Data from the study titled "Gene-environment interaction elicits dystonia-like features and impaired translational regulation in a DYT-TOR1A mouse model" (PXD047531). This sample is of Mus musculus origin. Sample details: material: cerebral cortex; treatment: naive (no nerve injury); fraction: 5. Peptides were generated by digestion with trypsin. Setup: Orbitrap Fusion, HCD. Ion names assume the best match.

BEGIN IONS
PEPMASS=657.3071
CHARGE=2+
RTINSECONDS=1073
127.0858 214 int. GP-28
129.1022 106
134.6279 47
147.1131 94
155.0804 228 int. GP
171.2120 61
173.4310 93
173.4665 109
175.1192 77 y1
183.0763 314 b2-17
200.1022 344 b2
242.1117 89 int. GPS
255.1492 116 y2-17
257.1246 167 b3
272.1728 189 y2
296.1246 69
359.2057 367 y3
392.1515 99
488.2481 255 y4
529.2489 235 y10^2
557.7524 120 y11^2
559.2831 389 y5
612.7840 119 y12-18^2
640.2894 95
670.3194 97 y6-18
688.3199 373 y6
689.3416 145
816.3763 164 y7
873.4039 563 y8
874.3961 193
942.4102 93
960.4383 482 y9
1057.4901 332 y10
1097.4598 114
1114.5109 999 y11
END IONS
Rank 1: AQGPSGQEAESPR
Estimated confidence: 0.99
Alternative assignments: none close
Modified residues: none
Formula: C52H84N18O22
Backbone bonds with an ion: 11 of 12
Protein: Protein bassoon (Bsn, O88737)
Protein positions: 111-123
Organism: Mus musculus
Measured neutral mass: 1312.600 Da